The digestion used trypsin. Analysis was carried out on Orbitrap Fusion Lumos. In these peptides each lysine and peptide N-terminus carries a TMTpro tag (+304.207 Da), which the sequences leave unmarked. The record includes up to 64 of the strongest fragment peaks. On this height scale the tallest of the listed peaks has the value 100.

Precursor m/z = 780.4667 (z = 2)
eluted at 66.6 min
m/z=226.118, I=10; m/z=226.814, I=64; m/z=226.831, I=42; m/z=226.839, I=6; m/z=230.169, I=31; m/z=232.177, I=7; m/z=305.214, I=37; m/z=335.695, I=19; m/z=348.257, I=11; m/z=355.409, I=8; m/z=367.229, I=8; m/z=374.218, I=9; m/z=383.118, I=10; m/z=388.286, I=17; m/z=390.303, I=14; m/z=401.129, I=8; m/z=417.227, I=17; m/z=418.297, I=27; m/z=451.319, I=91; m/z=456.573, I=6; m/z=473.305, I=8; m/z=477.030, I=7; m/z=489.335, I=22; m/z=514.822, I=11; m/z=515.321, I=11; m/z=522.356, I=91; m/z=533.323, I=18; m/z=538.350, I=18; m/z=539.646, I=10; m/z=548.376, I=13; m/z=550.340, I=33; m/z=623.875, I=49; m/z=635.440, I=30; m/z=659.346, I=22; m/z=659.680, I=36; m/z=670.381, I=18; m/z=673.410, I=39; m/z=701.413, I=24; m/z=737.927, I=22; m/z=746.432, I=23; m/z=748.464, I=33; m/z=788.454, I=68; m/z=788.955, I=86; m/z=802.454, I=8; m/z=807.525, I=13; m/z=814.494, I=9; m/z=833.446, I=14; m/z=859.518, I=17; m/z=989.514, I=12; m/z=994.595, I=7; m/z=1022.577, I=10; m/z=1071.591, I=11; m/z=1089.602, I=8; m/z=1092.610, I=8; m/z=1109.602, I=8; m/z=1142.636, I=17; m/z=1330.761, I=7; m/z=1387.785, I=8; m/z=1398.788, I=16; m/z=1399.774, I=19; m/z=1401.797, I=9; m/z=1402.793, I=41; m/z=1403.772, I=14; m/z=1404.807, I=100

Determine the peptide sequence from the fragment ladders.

With m/z 780.4667 and charge 2+, the precursor has a neutral mass of 1558.919 Da.

y series, C-terminal end first, starting from the mass of water plus a proton (19.018):
y1 451.319: +432.301 = K(+304.21)
y2 538.350: +87.031 = S
y3 701.413: +163.063 = Y
y4 814.494: +113.081 = L/I
y6 1071.591: +257.097 = a gap consistent with A + W, or E + Q
y7 1142.636: +71.045 = A
Beyond the last y ion, up to the whole peptide (MH+): 417.29 = L/I with the terminal +304.21

b fragments, read from the N-terminus, starting with one proton (1.007):
b1 418.297: +417.290 = L/I with the terminal +304.21
b2 489.335: +71.038 = A
b4 746.432: +257.097 = a gap consistent with A + W, or E + Q
b5 859.518: +113.086 = L/I
b6 1022.577: +163.059 = Y
b7 1109.602: +87.025 = S
The whole peptide (MH+ - H2O) lies 432.31 above the last b ion, matching K(+304.21)

That gives LA(257.097 Da)LYSK; these steps do not settle the rest. Any L could be I.

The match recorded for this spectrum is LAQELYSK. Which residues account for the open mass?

257.097 Da is QE, whose residues add up to 257.101.
Peptide mass: 1558.922 Da (calculated).

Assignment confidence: high
Fragment matches: 451.32 (y1+), 305.21 (intact tag), 418.30 (b1+), 701.41 (y3+), 746.43 (b4+), 489.34 (b2+), 538.35 (y2+), 859.52 (b5+), 1142.64 (y7+), 390.30 (a1+), 1071.59 (y6+), 1022.58 (b6+), 814.49 (y4+), 1109.60 (b7+)